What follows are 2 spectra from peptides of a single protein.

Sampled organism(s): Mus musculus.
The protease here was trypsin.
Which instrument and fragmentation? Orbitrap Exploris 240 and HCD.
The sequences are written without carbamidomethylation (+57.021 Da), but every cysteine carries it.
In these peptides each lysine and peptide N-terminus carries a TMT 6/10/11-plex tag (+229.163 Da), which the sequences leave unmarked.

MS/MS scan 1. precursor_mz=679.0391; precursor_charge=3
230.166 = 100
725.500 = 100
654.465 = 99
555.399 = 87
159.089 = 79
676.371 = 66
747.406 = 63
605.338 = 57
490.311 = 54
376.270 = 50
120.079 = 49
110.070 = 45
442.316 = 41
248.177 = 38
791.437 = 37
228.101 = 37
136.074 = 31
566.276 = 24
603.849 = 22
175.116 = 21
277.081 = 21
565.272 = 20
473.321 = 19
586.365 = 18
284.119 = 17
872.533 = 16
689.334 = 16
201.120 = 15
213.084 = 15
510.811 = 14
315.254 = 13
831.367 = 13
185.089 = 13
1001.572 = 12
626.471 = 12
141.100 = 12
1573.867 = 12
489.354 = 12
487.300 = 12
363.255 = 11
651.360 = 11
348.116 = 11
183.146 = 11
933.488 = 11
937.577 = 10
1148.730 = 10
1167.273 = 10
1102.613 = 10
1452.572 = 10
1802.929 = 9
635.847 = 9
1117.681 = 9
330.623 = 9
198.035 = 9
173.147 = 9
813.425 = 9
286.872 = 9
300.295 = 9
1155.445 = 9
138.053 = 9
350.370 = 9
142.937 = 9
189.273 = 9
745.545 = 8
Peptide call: IVLVAM[+15.9949]ETWAADNK, probability 0.99
Annotated peaks:
376.27: y1+
490.31: y2+
605.34: y3+
676.37: y4+
747.41: y5+
933.49: y6+
442.32: b2+
555.40: b3+
654.47: b4+
725.50: b5+
872.53: b6+
1001.57: b7+
1102.61: b8+
937.58: b7-CH4SO+
315.25: a1+
626.47: a4+
277.08: int(M[+15.9949]E)
348.12: int(AM[+15.9949]E)
159.09: immonium W
230.17: whole tag

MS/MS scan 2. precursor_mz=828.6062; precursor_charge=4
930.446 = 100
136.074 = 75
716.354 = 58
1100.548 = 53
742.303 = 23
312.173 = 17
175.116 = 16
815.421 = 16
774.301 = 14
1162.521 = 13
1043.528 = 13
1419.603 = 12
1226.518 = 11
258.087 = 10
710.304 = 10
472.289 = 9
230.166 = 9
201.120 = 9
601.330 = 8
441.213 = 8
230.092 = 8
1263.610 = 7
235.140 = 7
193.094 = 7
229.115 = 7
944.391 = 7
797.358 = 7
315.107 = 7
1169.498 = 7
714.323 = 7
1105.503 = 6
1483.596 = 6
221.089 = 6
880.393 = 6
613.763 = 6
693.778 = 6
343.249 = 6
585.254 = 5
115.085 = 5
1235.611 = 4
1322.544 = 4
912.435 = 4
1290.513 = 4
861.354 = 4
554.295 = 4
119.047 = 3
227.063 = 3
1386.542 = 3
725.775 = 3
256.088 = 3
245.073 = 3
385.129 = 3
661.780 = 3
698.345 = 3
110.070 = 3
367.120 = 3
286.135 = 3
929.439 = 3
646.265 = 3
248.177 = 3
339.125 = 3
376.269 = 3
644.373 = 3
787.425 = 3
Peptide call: LEEDVDLGYVEDGTPCGPQM[+15.9949]M[+15.9949]CLEHR, probability 0.99
Annotated peaks:
175.12: y1+
312.17: y2+
441.21: y3+
554.30: y4+
714.32: y5+
861.35: y6+
1290.51: y10+
725.78: y11++
774.30: y12++
343.25: b1+
472.29: b2+
601.33: b3+
716.35: b4+
815.42: b5+
930.45: b6+
1043.53: b7+
1100.55: b8+
1263.61: b9+
797.36: y6-CH4SO+
944.39: y7-CH4SO+
1169.50: y9-CH4SO+
1226.52: y10-CH4SO+
1386.54: y11-CH4SO+
693.78: y11-CH4SO++
1483.60: y12-CH4SO+
742.30: y12-CH4SO++
698.35: b4-H2O+
912.44: b6-H2O+
787.43: a5+
1235.61: a9+
193.09: int(GY-CO)
201.12: int(DL-CO)
221.09: int(GY)
227.06: int(ED-H2O)
229.12: int(DL)
230.09: int(PC-CO)
245.07: int(ED)
258.09: int(PC)
286.14: int(DLG)
315.11: int(PCG)
110.07: immonium H
136.07: immonium Y
230.17: whole tag

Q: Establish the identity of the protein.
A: Disintegrin and metalloproteinase domain-containing protein 22 (Adam22, Q9R1V6).

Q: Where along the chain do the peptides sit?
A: IVLVAMETWAADNK (283-296), LEEDVDLGYVEDGTPCGPQMMCLEHR (640-665).

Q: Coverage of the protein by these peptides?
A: Coverage = 40/904 residues = 4%.